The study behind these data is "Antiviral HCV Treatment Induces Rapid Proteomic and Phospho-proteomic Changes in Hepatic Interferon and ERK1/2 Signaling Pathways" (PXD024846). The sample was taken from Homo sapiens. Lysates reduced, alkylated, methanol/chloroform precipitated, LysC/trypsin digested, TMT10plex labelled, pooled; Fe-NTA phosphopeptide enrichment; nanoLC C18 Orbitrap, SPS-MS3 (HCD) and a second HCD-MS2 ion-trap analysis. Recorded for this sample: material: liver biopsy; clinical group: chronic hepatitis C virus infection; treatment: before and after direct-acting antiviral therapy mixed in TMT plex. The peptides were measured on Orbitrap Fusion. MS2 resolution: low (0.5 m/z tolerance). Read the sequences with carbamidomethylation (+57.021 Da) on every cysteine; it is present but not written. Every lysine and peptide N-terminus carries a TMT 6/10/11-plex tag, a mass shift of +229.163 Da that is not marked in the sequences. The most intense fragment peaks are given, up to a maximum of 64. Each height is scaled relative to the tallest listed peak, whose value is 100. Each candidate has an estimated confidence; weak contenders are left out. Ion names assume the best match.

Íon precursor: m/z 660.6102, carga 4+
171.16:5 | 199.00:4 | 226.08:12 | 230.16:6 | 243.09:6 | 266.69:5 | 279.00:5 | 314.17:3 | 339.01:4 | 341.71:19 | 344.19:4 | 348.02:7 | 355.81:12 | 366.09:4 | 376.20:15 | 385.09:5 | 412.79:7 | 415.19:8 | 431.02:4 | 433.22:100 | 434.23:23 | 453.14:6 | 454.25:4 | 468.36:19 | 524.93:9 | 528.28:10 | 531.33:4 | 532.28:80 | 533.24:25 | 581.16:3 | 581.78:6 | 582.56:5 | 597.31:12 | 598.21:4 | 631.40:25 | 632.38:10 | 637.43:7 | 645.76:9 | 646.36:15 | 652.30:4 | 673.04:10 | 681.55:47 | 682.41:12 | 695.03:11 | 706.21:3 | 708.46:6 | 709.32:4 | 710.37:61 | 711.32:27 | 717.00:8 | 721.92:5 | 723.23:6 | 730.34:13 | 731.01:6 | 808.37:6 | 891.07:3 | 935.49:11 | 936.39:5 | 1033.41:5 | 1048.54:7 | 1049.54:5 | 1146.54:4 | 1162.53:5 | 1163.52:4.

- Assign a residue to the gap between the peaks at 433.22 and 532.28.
  It works out to 99.06, which fits valine (V) (residue mass 99.07).

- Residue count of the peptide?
  Length: 20 residues.

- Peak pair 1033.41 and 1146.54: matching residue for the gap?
  They sit 113.13 apart, and that matches leucine or isoleucine (L/I) (residue mass 113.08).

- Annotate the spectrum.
  266.69 is y3++, 344.19 is b1, 355.81 is b5-H3PO4++, 376.20 is y1, 433.22 is y2, 434.23 is y2 isotope, 468.36 is b7-H3PO4++, 524.93 is b8-H3PO4++, 528.28 is b3, 532.28 is y3, 533.24 is y3 isotope, 597.31 is b4-H3PO4, 598.21 is b4-H3PO4 isotope, 631.40 is y4, 632.38 is y4 isotope, 646.36 is b10-H3PO4++, 681.55 is b11-H3PO4++, 695.03 is b10++, 710.37 is b5-H3PO4, 711.32 is b5-H3PO4 isotope, 717.00 is b12-H3PO4++, 730.34 is b11++, 808.37 is b5, 935.49 is b7-H3PO4, 936.39 is b7-H3PO4 isotope, 1033.41 is b7, 1048.54 is b8-H3PO4, 1049.54 is b8-H3PO4 isotope, 1146.54 is b8

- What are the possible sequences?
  {"NAIS(ph)LPQLNQAAYDSLVVGK": "99%"}

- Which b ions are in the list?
  b1, b3, b5, b7, b8, b10 and b11.

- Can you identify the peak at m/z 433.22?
  The ion y2 accounts for m/z 433.22: the last 2 residues (GK), charge 1+.

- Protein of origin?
  Cdc42 effector protein 1 (CDC42EP1, Q00587), residues 118 to 137.

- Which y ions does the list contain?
  y1, y2, y3 and y4.